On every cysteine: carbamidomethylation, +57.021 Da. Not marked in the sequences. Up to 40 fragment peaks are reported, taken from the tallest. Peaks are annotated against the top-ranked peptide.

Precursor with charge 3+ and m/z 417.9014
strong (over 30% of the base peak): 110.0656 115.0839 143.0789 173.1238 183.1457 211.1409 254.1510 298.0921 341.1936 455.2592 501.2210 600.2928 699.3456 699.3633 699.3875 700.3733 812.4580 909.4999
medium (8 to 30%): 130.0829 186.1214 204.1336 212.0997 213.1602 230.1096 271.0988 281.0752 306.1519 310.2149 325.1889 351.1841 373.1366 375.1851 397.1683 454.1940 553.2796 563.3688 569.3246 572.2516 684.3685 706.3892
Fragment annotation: 204.1336 (y2); 341.1936 (y3); 501.2210 (y4); 600.2928 (y5); 699.3633 (y6); 812.4580 (y7); 909.4999 (y8); 455.2592 (y8^2); 143.0789 (b2); 230.1096 (b3); 212.0997 (b3-H2O); 325.1889 (b4-H2O); 310.2149 (internal PIV); 397.1683 (internal VCH)
Candidate sequences:
* AASLPIVVCHGK | 99%
Chemical formula: C55H94N16O15S; Precursor mass error: +1.5 ppm; Explained intensity: 43%; Bond coverage: 9 of 11; Stretches of unproven order: G11-K12

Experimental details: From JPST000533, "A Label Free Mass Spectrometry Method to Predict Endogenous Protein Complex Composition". The sample analysed here came from Arabidopsis thaliana. Protein correlation profiling of native soluble leaf extracts from Arabidopsis to predict the composition of endogenous protein complexes. RuBisCO-depleted cytosol-enriched extracts from two biological replicates were separated by size exclusion and ion exchange chromatography, and each fraction was analysed by label-free LC-MS/MS; elution profiles were clustered to predict complexes. Protein cleavage by trypsin.